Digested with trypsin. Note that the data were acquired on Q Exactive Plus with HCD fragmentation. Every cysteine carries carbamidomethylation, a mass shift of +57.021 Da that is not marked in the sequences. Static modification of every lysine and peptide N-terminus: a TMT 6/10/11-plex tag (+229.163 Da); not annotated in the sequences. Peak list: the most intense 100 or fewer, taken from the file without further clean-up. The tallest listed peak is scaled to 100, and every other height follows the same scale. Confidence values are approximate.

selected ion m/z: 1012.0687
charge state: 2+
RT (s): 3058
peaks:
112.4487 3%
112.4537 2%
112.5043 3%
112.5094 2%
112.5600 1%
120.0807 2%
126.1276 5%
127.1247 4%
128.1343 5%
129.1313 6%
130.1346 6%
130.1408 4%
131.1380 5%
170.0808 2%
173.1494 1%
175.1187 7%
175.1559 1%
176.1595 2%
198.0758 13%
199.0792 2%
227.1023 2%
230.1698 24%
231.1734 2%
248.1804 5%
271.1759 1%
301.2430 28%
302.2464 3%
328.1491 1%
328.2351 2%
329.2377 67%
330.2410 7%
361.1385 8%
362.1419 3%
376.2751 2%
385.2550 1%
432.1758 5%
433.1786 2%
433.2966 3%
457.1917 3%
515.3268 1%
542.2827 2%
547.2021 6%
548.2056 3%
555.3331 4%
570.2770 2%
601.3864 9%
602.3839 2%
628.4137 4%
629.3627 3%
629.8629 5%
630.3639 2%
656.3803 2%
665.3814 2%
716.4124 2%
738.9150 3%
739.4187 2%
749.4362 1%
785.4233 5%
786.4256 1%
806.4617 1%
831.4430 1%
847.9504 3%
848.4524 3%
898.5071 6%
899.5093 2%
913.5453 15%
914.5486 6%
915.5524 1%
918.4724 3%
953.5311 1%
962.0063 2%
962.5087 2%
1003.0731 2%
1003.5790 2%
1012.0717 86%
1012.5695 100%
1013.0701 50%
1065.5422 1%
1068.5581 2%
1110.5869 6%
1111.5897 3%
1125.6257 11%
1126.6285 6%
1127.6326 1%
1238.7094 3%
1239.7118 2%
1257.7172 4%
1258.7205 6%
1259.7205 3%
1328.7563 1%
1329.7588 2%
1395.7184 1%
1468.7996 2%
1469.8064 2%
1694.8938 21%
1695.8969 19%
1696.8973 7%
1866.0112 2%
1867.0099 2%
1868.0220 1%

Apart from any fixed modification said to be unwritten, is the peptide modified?
Negative.

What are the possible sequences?
VPETELPDGVEIGAVLR
Estimated confidence: very strong

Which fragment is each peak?
126.1276 -> tag reporter | 127.1247 -> tag reporter | 128.1343 -> tag reporter | 129.1313 -> tag reporter | 130.1346 -> tag reporter | 130.1408 -> tag reporter | 131.1380 -> tag reporter | 175.1187 -> y1 | 227.1023 -> int PE | 230.1698 -> tag ion | 231.1734 -> tag ion 13C | 271.1759 -> y2-NH3 | 301.2430 -> a1 | 302.2464 -> a1 13C | 328.1491 -> int PET | 329.2377 -> b1 | 330.2410 -> b1 13C | 457.1917 -> int PETE | 515.3268 -> y5 | 555.3331 -> b3 | 570.2770 -> int PETEL | 628.4137 -> y6 | 656.3803 -> b4 | 785.4233 -> b5 | 786.4256 -> b5 13C | 847.9504 -> y16++ | 848.4524 -> y16++ 13C | 898.5071 -> b6 | 899.5093 -> b6 13C | 913.5453 -> y9 | 914.5486 -> y9 13C | 915.5524 -> y9 13C2 | 1012.0717 -> prec++ | 1012.5695 -> prec++ 13C | 1013.0701 -> prec++ 13C2 | 1110.5869 -> b8 | 1111.5897 -> b8 13C | 1125.6257 -> y11 | 1126.6285 -> y11 13C | 1127.6326 -> y11 13C2 | 1238.7094 -> y12 | 1239.7118 -> y12 13C | 1395.7184 -> b11 | 1468.7996 -> y14 | 1469.8064 -> y14 13C | 1694.8938 -> y16 | 1695.8969 -> y16 13C | 1696.8973 -> y16 13C2

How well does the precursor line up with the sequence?
Error in ppm: +1.4 (calculated m/z 1012.0673).